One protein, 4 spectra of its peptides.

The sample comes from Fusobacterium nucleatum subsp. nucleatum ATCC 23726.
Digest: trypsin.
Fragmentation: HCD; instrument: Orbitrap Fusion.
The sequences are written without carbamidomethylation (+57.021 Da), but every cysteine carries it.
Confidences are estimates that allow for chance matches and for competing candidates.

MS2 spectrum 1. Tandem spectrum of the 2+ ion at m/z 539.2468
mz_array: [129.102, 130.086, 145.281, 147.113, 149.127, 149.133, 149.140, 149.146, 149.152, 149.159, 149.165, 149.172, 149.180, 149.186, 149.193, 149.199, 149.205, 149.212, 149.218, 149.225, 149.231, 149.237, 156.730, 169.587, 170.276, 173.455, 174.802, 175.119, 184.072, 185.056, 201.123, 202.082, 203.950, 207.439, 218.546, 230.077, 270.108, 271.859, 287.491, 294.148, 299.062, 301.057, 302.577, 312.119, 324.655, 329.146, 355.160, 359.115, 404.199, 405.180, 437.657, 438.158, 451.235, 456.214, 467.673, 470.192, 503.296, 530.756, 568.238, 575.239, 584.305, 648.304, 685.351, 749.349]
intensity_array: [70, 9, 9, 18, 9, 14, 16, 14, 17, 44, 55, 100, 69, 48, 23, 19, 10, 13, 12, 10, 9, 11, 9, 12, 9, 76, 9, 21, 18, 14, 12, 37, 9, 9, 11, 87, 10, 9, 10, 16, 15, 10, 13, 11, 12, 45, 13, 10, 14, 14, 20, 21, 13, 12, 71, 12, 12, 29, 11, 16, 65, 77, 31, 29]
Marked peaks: 147.113 y_1, 294.148 y_2, 648.304 y_5, 324.655 y_5 2+, 749.349 y_6, 230.077 b_2, 329.146 b_3, 129.102 y_1-H2O, 130.086 y_1-NH3, 404.199 y_3-H2O, 405.180 y_3-NH3, 584.305 y_5-CH4SO, 685.351 y_6-CH4SO, 312.119 b_3-NH3, 202.082 a_2, 355.160 int PEQ
Sequence: NDVTPEQM[Oxidation]K (prob. 98%)

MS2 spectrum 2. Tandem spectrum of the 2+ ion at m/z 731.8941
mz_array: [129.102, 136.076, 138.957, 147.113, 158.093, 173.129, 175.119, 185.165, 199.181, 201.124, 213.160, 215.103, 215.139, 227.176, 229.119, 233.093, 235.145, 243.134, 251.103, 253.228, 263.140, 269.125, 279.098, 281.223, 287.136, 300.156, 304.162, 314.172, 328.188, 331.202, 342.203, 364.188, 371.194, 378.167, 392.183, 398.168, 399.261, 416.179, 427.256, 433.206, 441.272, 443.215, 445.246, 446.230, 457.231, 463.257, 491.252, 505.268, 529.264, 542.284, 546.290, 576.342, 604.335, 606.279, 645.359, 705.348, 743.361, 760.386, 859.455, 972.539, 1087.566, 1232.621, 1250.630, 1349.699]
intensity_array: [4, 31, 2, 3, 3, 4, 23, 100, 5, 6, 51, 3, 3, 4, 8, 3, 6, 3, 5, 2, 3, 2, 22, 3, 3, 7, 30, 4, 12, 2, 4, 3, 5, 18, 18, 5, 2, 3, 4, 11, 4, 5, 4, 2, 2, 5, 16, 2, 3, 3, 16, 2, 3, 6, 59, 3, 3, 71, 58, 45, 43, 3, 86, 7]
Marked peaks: 175.119 y_1, 304.162 y_2, 433.206 y_3, 546.290 y_4, 645.359 y_5, 760.386 y_6, 859.455 y_7, 972.539 y_8, 1087.566 y_9, 1250.630 y_10, 1349.699 y_11, 213.160 b_2, 491.252 b_4, 604.335 b_5, 158.093 y_1-NH3, 287.136 y_2-NH3, 416.179 y_3-NH3, 529.264 y_4-NH3, 743.361 y_6-NH3, 1232.621 y_10-H2O, 185.165 a_2, 463.257 a_4, 576.342 a_5, 201.124 int DL-CO, 215.103 int VD, 215.139 int IE-CO, 229.119 int DL, 235.145 int VY-CO, 243.134 int IE, 251.103 int YD-CO, 263.140 int VY, 279.098 int YD, 314.172 int VDV, 328.188 int DLV, 342.203 int VIE, 378.167 int VYD, 392.183 int YDL, 427.256 int LVDV, 443.215 int DLVD, 457.231 int DVIE, 136.076 immonium Y
Sequence: IVYDLVDVIEER (prob. 99%)

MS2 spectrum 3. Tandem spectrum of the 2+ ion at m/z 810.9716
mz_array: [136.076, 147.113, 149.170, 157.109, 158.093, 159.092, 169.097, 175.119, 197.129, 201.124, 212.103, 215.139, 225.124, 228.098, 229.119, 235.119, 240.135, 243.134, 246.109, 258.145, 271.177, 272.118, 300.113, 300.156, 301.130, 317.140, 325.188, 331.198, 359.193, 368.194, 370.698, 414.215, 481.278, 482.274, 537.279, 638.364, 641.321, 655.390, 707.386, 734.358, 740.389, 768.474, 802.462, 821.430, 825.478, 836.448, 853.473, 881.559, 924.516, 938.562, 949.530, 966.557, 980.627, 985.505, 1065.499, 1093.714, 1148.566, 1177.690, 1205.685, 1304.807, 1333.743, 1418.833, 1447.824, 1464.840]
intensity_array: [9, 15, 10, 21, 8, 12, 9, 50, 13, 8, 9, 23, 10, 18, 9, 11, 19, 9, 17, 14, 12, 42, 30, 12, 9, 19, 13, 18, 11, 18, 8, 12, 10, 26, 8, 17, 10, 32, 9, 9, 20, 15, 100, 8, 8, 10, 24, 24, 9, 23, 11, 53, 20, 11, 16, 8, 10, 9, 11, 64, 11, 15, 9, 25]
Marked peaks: 175.119 y_1, 655.390 y_6, 768.474 y_7, 881.559 y_8, 980.627 y_9, 1093.714 y_10, 1304.807 y_12, 1464.840 y_13, 317.140 b_2, 641.321 b_5, 740.389 b_6, 853.473 b_7, 966.557 b_8, 1205.685 b_11, 1333.743 b_12, 157.109 y_1-H2O, 158.093 y_1-NH3, 271.177 y_2-NH3, 638.364 y_6-NH3, 1447.824 y_13-NH3, 300.113 b_2-NH3, 836.448 b_7-NH3, 949.530 b_8-NH3, 825.478 a_7, 938.562 a_8, 1177.690 a_11, 802.462 precursor-NH3 2+, 169.097 int PA, 212.103 int PN, 240.135 int PAA, 325.188 int PNL, 368.194 int PAAQ, 481.278 int PAAQI
Sequence: RCPNLVLLPAAQIR (prob. 99%)

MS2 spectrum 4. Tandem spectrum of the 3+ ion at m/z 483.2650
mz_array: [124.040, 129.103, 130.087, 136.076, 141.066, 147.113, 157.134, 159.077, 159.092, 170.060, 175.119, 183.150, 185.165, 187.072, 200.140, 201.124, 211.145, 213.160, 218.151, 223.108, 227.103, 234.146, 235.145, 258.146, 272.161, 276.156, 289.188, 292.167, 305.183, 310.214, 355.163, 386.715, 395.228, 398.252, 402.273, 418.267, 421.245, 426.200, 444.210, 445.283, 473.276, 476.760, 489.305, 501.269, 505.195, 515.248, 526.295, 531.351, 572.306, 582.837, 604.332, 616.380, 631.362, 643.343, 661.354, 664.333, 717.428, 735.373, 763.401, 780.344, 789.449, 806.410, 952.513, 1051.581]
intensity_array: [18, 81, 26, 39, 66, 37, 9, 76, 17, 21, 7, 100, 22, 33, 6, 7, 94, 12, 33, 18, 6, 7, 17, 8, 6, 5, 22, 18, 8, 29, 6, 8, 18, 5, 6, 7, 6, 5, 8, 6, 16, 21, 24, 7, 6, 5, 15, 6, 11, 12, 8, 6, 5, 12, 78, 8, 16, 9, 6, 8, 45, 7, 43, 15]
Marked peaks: 147.113 y_1, 218.151 y_2, 289.188 y_3, 402.273 y_4, 489.305 y_5, 604.332 y_6, 661.354 y_7, 789.449 y_8, 395.228 y_8 2+, 952.513 y_9, 476.760 y_9 2+, 1051.581 y_10, 526.295 y_10 2+, 582.837 y_11 2+, 631.362 y_12 2+, 421.245 y_12 3+, 187.072 b_2, 129.103 y_1-H2O, 130.087 y_1-NH3, 200.140 y_2-H2O, 201.124 y_2-NH3, 272.161 y_3-NH3, 643.343 y_7-H2O, 386.715 y_8-NH3 2+, 515.248 b_10-NH3 2+, 159.077 a_2, 183.150 int PL-CO, 185.165 int LV-CO, 211.145 int PL, 213.160 int LV, 227.103 int EP, 292.167 int YK, 310.214 int PLV, 473.276 int PLVY, 136.076 immonium Y
Sequence: GEPLVYKGDSLAAK (prob. 99%)

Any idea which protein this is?
Septum site-determining protein MinD (minD, D5RC51).

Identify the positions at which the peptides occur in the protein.
IVYDLVDVIEER (57-68), RCPNLVLLPAAQIR (80-93), NDVTPEQMK (96-104), GEPLVYKGDSLAAK (216-229).

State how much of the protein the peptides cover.
A total of 49 of 264 residues (19%).